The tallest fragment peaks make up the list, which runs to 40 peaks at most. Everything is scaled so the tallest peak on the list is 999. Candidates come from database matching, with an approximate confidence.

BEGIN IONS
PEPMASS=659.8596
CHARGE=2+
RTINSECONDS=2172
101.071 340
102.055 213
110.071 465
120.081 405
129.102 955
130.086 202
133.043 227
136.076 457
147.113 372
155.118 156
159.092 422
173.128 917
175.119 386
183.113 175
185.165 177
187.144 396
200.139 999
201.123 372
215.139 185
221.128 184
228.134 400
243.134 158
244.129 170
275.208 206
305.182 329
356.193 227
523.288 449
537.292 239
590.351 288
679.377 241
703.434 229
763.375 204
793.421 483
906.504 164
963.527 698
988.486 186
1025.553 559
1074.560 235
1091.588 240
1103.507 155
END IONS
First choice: NLQGINGVAFSAK
ID confidence: 99%
Next best: none in contention
Modifications: none
Theoretical neutral mass: 1317.7041 Da
Precursor mass error: +0.4 ppm
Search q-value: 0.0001
Precursor neutral mass: 1317.705 Da
Stretches of unproven order: N1-L2, G7-V8, A9-F10, S11-A12
Fragment assignments: 147.113 y1; 305.182 y3; 523.288 y5; 679.377 y7; 793.421 y8; 906.504 y9; 963.527 y10; 1091.588 y11; 228.134 b2; 356.193 b3; 129.102 y1-18; 130.086 y1-17; 201.123 y2-17; 1074.560 y11-17; 537.292 y11-18^2+; 200.139 a2; 101.071 immonium Q; 120.081 immonium F

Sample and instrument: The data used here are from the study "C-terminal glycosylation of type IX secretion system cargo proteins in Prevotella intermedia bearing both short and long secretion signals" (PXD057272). The material is from Prevotella intermedia ATCC 25611 = DSM 20706. The sample: strain: ATCC 25611; medium: brain-heart infusion and tryptic soy broth with hemin, vitamin K and cysteine; time: 24 h growth. The sample was digested using trypsin. Note that the instrument was Orbitrap Fusion Lumos.